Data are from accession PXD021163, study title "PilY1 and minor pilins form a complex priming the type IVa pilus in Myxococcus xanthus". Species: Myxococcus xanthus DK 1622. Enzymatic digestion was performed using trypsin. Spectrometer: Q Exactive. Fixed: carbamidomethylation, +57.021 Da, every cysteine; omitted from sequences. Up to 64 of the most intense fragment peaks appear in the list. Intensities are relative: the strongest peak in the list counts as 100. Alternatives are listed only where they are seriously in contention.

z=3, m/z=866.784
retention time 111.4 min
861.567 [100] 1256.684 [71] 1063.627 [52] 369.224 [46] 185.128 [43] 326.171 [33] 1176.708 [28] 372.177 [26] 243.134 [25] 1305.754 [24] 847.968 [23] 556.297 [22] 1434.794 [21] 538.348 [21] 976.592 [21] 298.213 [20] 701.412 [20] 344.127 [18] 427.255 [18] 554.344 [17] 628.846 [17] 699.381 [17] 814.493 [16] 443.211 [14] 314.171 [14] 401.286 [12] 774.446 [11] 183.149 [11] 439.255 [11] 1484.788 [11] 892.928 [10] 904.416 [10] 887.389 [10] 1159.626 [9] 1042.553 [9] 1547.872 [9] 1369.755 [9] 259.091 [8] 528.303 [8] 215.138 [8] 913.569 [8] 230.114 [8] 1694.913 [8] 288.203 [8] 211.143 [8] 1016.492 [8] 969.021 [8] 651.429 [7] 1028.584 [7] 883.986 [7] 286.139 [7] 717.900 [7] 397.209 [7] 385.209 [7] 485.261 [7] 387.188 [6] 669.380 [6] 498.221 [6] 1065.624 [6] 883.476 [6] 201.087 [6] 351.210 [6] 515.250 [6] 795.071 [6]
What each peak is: b3 286.139 | internal PID 326.171 | internal PMD 344.127 | y6^2+ 351.210 | y3 369.224 | b4 387.188 | internal APID 397.209 | internal PIDL 439.255 | b5-NH3 498.221 | b5 515.250 | y5 554.344 | y11^2+ 628.846 | y6 701.412 | y7 814.493 | y15^2+ 847.968 | y16^2+ 883.476 | b9-NH3 887.389 | b9 904.416 | y8 913.569 | y18^2+ 969.021 | y9 1028.584 | y19^2+ 1042.553 | y10 1159.626 | y11 1256.684 | y12 1369.755 | y13 1484.788 | y15 1694.913
Top candidate: LGDTQFGNAPIDLPMDVLFGKPPR
Confidence: 0.99
Alternatives: n/a
Mods: none | Theoretical neutral mass: 2597.3312 Da | Matched intensity: 39% | Organism: Myxococcus xanthus | Neutral mass: 2597.330 Da | Order taken from the database: L1-D3, G7-N8, P10-I11, G20-K21, P22-R24